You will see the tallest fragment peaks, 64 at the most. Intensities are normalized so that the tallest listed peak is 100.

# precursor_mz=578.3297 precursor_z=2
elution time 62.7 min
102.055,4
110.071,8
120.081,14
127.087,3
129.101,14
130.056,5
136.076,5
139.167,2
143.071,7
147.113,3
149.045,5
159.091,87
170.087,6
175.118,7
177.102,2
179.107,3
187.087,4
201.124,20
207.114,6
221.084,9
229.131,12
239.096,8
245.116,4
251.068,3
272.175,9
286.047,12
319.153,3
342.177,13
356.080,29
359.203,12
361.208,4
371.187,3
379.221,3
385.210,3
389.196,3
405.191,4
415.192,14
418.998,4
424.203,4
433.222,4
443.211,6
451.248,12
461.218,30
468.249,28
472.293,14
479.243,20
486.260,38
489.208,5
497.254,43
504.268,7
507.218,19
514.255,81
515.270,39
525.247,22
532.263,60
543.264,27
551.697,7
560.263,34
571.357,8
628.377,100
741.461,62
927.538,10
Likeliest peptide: DLWLGVLPSR (confidence 99%)
Modifications: none
Elemental formula: C54H86N14O14
Calculated mass: 1154.6448 Da
Error: +0.0 ppm
Cleavages seen: 6 of 9
Observed mass: 1154.645 Da
Labelled peaks: 175.118 is y1, 359.203 is y3, 571.357 is y5, 628.377 is y6, 741.461 is y7, 927.538 is y8, 415.192 is b3, 342.177 is y3-NH3, 201.124 is a2, 159.091 is imm(W)

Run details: Protease used: trypsin.